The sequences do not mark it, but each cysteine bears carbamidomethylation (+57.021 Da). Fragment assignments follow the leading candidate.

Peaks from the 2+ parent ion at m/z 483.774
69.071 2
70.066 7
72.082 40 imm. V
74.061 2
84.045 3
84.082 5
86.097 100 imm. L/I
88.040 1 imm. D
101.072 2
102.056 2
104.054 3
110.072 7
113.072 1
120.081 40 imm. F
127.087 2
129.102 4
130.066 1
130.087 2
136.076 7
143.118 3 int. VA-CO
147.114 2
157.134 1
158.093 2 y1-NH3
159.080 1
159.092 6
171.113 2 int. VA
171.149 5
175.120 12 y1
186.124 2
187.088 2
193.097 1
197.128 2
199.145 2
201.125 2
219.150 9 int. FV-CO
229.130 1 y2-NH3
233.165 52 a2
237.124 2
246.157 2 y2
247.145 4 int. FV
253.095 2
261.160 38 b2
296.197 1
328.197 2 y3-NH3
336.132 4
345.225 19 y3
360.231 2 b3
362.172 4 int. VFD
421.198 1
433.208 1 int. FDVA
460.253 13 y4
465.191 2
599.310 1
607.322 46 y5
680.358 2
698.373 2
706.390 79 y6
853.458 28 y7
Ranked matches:
1) IFVFDVAR (high)
Modified residues: none
Chemical formula: C47H71N11O11
Calculated mass: 965.5335 Da
Backbone bonds with an ion: 7 of 7
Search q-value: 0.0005
From protein: Nitrogen regulatory protein P-II (glnB, A0A0P8IEU0)
Order taken from the database: none

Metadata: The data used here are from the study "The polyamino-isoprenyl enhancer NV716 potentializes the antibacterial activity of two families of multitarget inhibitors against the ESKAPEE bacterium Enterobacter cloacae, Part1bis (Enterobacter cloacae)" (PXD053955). Sample from Enterobacter cloacae. Sample details: strain: ATCC 23355; material: cell lysate; extract: streptavidin enrichment of click-labelled proteins. Enzymatic digestion was performed using trypsin. Measured on Q Exactive Plus. Multiply charged fragments may be listed at their singly charged m/z, since the data were charge-deconvoluted.